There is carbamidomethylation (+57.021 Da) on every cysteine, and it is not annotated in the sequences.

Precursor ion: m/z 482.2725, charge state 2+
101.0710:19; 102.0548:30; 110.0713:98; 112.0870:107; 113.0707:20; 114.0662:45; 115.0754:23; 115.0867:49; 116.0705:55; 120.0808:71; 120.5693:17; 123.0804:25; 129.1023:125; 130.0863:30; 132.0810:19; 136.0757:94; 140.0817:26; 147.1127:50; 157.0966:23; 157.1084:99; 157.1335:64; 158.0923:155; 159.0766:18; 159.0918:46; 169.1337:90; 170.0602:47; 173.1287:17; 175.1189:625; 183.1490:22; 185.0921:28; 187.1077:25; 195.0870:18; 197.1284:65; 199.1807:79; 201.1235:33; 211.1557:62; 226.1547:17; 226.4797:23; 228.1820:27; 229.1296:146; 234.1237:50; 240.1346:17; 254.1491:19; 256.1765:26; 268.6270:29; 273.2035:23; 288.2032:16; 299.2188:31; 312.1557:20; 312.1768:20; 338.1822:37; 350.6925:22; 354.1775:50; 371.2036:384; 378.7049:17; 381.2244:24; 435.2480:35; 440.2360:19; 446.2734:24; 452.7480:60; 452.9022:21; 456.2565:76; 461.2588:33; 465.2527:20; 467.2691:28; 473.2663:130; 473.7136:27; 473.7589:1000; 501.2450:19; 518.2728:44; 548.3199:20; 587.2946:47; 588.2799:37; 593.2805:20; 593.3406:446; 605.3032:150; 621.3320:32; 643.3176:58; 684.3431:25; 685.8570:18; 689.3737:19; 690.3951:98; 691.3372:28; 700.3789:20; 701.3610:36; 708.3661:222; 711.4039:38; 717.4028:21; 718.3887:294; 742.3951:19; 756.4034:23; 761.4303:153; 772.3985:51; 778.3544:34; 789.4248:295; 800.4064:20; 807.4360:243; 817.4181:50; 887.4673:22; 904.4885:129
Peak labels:
473.7589	precursor-NH3(2+)
175.1189	y1
593.3406	y5
371.2036	b3
789.4248	b7
718.3887	b6
807.4360	y7
708.3661	y6
158.0923	y1-NH3
761.4303	a7
605.3032	b5
229.1296	y2-NH3
473.2663	precursor-H2O(2+)
112.0870	imm. R-NH3
157.1084	y1-H2O
690.3951	a6
120.0808	imm. F
772.3985	b7-NH3
354.1775	b3-NH3
587.2946	b5-H2O
518.2728	b4
588.2799	b5-NH3
701.3610	b6-NH3
201.1235	int. SL
691.3372	y6-NH3
228.1820	a2
256.1765	b2
446.2734	y4
350.6925	b6-H2O(2+)
700.3789	b6-H2O
501.2450	b4-NH3
173.1287	int. SL-CO
Top hit: RVDFSLAR
ID confidence: 99%
PTMs: none
Chemical formula: C42H70N14O12
Bonds covered: 7 of 7
Stretches of unproven order: none

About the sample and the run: The peptides come from proteins digested with trypsin. Recorded with HCD fragmentation (instrument: Orbitrap Exploris 480).